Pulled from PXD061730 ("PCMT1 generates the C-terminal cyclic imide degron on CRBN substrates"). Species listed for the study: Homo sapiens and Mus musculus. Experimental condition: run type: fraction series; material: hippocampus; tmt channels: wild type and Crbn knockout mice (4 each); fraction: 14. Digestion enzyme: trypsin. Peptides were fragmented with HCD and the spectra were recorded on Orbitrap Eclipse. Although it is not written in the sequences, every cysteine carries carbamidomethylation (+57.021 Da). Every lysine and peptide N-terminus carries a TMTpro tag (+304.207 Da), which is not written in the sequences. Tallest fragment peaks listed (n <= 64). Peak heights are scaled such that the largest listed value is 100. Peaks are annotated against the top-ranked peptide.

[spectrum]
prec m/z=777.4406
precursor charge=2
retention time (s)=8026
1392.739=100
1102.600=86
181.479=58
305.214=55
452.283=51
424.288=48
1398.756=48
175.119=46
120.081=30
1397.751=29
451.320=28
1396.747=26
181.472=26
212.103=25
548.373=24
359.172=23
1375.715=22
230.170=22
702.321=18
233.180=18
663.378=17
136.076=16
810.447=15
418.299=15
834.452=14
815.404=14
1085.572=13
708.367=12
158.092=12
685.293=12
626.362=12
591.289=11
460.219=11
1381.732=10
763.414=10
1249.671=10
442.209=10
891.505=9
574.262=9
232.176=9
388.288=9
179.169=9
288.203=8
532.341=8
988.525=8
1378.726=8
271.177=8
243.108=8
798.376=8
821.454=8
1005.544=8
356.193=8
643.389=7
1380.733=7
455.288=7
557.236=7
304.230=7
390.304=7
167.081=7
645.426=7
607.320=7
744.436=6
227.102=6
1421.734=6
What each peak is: {"175.119": "y1+ +R", "288.203": "y2+ +L", "643.389": "y5+ +NQL", "744.436": "y6+ +T", "891.505": "y7+ +F", "1005.544": "y8+ +N", "1102.600": "y9+ +P", "452.283": "b1+ +F", "663.378": "b3+ +PN", "810.447": "b4+ +F", "158.092": "y1-NH3+", "271.177": "y2-NH3+", "626.362": "y5-NH3+", "988.525": "y8-NH3+", "1085.572": "y9-NH3+", "424.288": "a1+", "356.193": "int(NQL)", "359.172": "int(PNF)", "460.219": "int(PNFT)", "574.262": "int(PNFTN)", "702.321": "int(PNFTNQ)", "120.081": "immonium F", "305.214": "cleaved tag"}
Peptide candidates:
  FPNFTNQLLR [confident, 99%]
Modified residues: only the fixed ones
Monoisotopic mass: 1552.8687 Da
Bond coverage: 7 of 9
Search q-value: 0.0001
Residues the ladder does not order: N6-L8